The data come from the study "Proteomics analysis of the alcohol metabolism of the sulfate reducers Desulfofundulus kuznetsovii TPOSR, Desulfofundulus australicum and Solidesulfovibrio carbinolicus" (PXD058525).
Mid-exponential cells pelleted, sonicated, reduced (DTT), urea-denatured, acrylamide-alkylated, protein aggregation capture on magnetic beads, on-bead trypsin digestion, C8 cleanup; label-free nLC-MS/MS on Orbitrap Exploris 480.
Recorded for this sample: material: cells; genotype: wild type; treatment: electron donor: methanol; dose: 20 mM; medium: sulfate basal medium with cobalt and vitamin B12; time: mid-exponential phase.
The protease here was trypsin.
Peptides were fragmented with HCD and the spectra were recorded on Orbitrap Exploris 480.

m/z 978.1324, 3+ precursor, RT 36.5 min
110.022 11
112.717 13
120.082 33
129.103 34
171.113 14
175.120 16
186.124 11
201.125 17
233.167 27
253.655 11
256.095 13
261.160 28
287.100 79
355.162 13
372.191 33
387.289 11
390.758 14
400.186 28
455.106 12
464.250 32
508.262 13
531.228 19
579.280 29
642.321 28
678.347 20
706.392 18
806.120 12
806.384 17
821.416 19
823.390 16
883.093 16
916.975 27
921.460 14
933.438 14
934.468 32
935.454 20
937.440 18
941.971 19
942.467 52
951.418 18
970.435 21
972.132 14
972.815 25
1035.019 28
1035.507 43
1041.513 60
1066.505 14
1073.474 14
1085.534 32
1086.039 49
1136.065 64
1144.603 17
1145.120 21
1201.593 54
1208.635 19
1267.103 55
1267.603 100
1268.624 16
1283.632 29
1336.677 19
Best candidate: GNDIMMTTWGKDALDGGKGYDVVGFER
Reliability: 0.90
Formula: C127H194N34O42S2 | Monoisotopic mass: 2931.3531 Da | Error: +7.6 ppm | Explained intensity: 54% | From protein: Regulatory P domain of subtilisin-like proprotein convertase (C3Y92_05535, A0A4V0YQL6) | Protein positions: 609-635 | Measured neutral mass: 2931.375 Da
Ion assignments: 120.08 (imm(F)) | 175.12 (y1) | 186.12 (internal-GK) | 287.10 (b3) | 372.19 (a4) | 400.19 (b4) | 508.26 (y4) | 531.23 (b5) | 642.32 (y12(2+)) | 706.39 (y6) | 821.42 (y7) | 937.44 (b18-18(2+)) | 941.97 (y18(2+)) | 972.13 (p-18(3+)) | 1035.02 (y19(2+)) | 1041.51 (y9) | 1085.53 (y20(2+)) | 1086.04 (y20(2+) iso1) | 1136.07 (y21(2+)) | 1201.59 (y22(2+)) | 1208.64 (y11-18) | 1267.10 (y23(2+)) | 1267.60 (y23(2+) iso1) | 1283.63 (y12)
Likely interfering peptide: FLEQQNQVLQTKWELLQQVDTSTR [z=3] - 261.16 (b2) | 464.25 (y4) | 579.28 (y5) | 678.35 (y6) | 934.47 (y8)